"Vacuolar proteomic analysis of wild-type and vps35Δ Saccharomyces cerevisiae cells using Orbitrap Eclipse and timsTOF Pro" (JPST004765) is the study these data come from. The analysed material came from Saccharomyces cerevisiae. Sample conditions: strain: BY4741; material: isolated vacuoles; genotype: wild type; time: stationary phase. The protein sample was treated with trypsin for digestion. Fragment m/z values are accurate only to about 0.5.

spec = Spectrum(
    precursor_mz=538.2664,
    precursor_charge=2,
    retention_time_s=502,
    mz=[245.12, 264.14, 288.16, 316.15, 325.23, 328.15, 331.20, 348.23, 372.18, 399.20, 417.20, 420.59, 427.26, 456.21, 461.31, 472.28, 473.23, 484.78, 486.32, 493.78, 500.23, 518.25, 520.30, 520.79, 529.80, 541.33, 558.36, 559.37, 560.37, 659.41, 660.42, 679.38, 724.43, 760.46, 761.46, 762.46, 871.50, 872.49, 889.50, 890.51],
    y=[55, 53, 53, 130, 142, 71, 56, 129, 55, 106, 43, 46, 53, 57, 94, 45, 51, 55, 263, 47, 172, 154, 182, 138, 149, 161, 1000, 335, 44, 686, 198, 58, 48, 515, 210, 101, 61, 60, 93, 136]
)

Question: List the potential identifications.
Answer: ADETTPLNSK
Confidence: 0.99

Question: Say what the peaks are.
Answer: 288.16 -> a3, 316.15 -> b3, 331.20 -> y3-17, 348.23 -> y3, 399.20 -> b4-18, 417.20 -> b4, 461.31 -> y4, 493.78 -> y9-18^2, 500.23 -> b5-18, 518.25 -> b5, 541.33 -> y5-17, 558.36 -> y5, 559.37 -> y5+i, 659.41 -> y6, 660.42 -> y6+i, 760.46 -> y7, 761.46 -> y7+i, 871.50 -> y8-18, 889.50 -> y8

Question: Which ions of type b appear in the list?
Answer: b3, b4 and b5.

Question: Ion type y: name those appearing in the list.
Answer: y3, y4, y5, y6, y7 and y8.